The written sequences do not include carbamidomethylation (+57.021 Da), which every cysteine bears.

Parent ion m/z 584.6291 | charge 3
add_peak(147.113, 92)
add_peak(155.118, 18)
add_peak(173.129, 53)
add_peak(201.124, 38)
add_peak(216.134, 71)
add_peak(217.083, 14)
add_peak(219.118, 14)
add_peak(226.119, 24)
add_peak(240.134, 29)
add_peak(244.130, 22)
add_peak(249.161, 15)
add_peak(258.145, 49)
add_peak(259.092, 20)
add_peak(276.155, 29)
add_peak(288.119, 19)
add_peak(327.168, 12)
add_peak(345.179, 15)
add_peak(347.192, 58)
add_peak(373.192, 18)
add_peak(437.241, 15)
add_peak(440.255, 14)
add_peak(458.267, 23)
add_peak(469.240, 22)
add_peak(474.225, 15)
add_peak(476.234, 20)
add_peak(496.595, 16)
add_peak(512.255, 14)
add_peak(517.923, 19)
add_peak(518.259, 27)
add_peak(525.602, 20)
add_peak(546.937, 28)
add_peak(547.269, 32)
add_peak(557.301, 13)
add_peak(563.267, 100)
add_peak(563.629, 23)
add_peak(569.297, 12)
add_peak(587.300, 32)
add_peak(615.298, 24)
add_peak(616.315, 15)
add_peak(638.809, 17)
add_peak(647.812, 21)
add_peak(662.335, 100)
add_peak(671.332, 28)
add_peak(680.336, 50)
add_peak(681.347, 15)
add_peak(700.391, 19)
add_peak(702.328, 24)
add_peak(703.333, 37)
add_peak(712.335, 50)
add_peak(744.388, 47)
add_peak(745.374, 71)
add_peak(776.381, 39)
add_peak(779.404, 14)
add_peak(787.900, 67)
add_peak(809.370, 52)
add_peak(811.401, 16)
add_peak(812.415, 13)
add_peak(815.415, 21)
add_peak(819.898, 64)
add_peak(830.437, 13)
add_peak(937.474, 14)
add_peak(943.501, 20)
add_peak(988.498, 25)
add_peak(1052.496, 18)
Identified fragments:
  147.113 y1 +K
  276.155 y2 +E
  347.192 y3 +A
  476.234 y4 +E
  563.267 y5 +S
  662.335 y6 +V
  809.370 y7 +M[+15.9949]
  937.474 y8 +K
  469.240 y8 2+
  1052.496 y9 +D
  647.812 y11 2+ +EI
  712.335 y12 2+ +E
  776.381 y13 2+ +K
  517.923 y13 3+
  819.898 y14 2+ +S
  546.937 y14 3+
  201.124 b2 +LS
  587.300 b5 +KEE
  700.391 b6 +I
  815.415 b7 +D
  943.501 b8 +K
  258.145 y2-H2O
  745.374 y7-CH4SO
  437.241 y8-CH4SO 2+
  988.498 y9-CH4SO
  680.336 y12-CH4SO 2+
  744.388 y13-CH4SO 2+
  787.900 y14-CH4SO 2+
  440.255 b4-H2O
  569.297 b5-H2O
  173.129 a2
  216.134 internal-SK
  217.083 internal-SE
  244.130 internal-DK
  259.092 internal-EE
  288.119 internal-SEA
  327.168 internal-SKE-H2O
  345.179 internal-SKE
  474.225 internal-SKEE
  518.259 y13 3+ 13C
  547.269 y14 3+ 13C
Candidate: LSKEEIDKM[+15.9949]VSEAEK, very high, 99%
Modifications: oxidation on M9; Elemental formula: C73H126N18O29S; Error: -0.2 ppm; Intensity explained: 77%; Bond coverage: 14 of 14; Neutral mass: 1750.865 Da

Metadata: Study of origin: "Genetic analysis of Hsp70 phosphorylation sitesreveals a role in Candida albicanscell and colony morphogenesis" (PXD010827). Organism of origin: Candida albicans. Sample details: strain: KC807; material: cells; genotype: heptahistidine-tagged SSA1; time: 3 h; extract: His-tag pulldown of Ssa1, gel band 70-85 kDa, trypsin digest. The instrument in this experiment was Q Exactive.